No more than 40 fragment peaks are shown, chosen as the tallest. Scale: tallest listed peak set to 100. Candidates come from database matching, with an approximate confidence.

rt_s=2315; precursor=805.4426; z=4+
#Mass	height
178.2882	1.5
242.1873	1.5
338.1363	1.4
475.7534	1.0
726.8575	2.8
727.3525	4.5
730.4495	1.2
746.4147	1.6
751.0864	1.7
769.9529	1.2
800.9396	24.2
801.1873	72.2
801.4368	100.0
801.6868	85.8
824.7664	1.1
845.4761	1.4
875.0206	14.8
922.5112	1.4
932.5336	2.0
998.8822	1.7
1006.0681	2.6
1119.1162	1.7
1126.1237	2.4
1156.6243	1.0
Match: QPEVKE(+14.02)EKPEFDPILLRPVDDLELTVR (confidence 10%) / QPEVKEE(+14.02)KPEFDPILLRPVDDLELTVR (confidence 10%) / QPEVKEEKPE(+14.02)FDPILLRPVDDLELTVR (confidence 10%)
Measured neutral mass: 3217.741 Da
Fragment ions for the leading candidate:
801.4368: prec-17^4 isotope
801.6868: prec-17^4 2nd isotope
801.1873: prec-17^4
800.9396: prec-18^4
875.0206: y15^2
727.3525: b12-17^2
726.8575: b12-18^2
1006.0681: y17^2
932.5336: y16^2
1119.1162: y19^2
746.4147: y19^3
922.5112: y23^3
338.1363: b3-17
845.4761: y7
769.9529: y13^2
730.4495: y6
1156.6243: y10

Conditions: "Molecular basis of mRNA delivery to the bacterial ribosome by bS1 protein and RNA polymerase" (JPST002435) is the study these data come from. The biological source of the sample is Escherichia coli. Conditions of this sample: fraction: peptide SEC fraction 5. The proteins were cleaved with trypsin. Measured on Orbitrap Fusion Lumos (HCD).